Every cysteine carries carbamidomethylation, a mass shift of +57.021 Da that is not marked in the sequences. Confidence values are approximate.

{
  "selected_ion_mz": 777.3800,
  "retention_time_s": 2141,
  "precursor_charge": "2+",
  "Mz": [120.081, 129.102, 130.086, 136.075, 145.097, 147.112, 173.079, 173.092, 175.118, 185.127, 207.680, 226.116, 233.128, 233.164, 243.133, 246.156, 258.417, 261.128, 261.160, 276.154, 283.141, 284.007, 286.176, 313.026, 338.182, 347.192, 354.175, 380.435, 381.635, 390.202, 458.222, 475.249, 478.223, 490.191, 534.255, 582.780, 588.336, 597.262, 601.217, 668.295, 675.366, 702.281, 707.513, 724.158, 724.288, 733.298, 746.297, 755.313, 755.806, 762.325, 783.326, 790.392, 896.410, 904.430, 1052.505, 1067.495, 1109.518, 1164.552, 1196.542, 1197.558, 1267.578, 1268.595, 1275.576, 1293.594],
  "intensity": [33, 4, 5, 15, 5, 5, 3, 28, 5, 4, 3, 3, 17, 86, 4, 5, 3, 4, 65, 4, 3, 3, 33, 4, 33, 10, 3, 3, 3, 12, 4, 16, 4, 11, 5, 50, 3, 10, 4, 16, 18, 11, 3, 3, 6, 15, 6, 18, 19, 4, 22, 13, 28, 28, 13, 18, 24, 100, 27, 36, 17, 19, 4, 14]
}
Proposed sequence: FLEPYNDSIQAQ(deam)K (secure, 99%)
Explained intensity: 56% | Backbone bonds with an ion: 11 of 12 | Source protein: Sodium/potassium-transporting ATPase subunit beta-2 (ATP1B2, P14415) | Observed mass: 1552.745 Da | Stretches of unproven order: F1-L2
Ion assignments: imm F (120.081) | y1-H2O (129.102) | y1-NH3 (130.086) | imm Y (136.075) | y1 (147.112) | a2 (233.164) | int LE (243.133) | b2 (261.160) | y2 (276.154) | y6 2+ (338.182) | y3 (347.192) | b3 (390.202) | y4-NH3 (458.222) | y4 (475.249) | int PYND (490.191) | y9 2+ (534.255) | y10 2+ (582.780) | y5 (588.336) | y6 (675.366) | y7 (790.392) | y8 (904.430) | y9 (1067.495) | y10 (1164.552) | y11-H2O (1275.576) | y11 (1293.594)

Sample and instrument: Sample organism: Homo sapiens. The digest was prepared with trypsin. Precursors were fragmented using HCD.